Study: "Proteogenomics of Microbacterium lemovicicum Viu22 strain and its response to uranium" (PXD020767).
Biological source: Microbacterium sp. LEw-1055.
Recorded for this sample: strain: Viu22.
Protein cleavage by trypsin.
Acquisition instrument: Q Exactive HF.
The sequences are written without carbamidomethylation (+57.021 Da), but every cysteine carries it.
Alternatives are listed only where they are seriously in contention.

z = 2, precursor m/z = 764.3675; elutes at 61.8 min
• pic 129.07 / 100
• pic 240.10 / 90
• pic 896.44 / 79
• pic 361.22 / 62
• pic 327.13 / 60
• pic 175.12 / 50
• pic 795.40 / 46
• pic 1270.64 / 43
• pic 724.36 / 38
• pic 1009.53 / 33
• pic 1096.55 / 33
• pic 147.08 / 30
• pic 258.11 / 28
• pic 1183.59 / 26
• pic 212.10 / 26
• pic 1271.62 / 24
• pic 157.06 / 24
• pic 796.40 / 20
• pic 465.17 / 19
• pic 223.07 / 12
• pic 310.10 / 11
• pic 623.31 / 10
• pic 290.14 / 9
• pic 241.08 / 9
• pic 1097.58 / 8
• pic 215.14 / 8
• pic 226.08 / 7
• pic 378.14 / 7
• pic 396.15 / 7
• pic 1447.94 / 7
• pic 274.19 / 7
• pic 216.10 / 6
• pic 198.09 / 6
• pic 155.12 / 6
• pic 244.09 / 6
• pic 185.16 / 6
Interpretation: EQSSSLTATFDSVR (prob. 0.99)
Mass error: -0.5 ppm
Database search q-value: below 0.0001
Annotated peaks: 175.12 (y1+), 274.19 (y2+), 361.22 (y3+), 623.31 (y5+), 724.36 (y6+), 795.40 (y7+), 896.44 (y8+), 1009.53 (y9+), 1096.55 (y10+), 1183.59 (y11+), 1270.64 (y12+), 258.11 (b2+), 240.10 (b2-H2O+), 241.08 (b2-NH3+), 327.13 (b3-H2O+), 198.09 (internal-QS-H2O), 215.14 (internal-LT), 216.10 (internal-QS)